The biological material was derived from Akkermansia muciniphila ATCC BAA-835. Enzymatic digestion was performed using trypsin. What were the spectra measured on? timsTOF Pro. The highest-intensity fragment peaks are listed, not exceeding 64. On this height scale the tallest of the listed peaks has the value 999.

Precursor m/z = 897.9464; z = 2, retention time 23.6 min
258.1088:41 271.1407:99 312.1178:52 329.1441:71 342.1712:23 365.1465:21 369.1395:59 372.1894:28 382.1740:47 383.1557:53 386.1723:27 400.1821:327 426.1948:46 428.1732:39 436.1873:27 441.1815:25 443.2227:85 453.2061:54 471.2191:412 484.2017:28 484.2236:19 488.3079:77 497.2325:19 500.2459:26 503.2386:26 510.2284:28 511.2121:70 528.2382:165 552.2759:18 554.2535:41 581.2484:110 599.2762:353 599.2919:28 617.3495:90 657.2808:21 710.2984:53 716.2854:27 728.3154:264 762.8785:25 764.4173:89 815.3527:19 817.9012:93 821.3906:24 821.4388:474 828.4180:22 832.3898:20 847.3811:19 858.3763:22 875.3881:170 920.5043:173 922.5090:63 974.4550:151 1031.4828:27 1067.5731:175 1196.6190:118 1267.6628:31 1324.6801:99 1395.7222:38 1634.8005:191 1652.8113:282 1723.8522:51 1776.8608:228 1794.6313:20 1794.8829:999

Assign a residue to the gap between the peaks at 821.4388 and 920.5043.
For a gap of 99.0655, the match is valine (V), with residue mass 99.0684.

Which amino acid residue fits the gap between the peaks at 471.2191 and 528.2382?
The residue mass of glycine (G) is 57.0215, which matches the gap of 57.0191.

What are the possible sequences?
AAQEAGAEFVGFEDLIK
Confidence: very strong, 99%

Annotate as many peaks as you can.
1794.88	precursor
821.44	y_7
471.22	b_5
599.28	b_7
400.18	b_4
1652.81	y_15
728.32	b_8
1634.80	y_15-H2O
1067.57	y_9
920.50	y_8
875.39	b_9
528.24	b_6
974.46	b_10
1196.62	y_10
271.14	b_3
1324.68	y_12
817.90	y_15-H2O++
617.35	y_5
764.42	y_6
443.22	a_5
488.31	y_4
329.14	int. AQE
511.21	b_6-NH3
453.21	b_5-H2O
383.16	b_4-NH3
1723.85	y_16
382.17	b_4-H2O
258.11	int. QE
1395.72	y_13
1267.66	y_11
372.19	a_4
510.23	b_6-H2O
1031.48	b_11
500.25	a_6
762.88	y_14++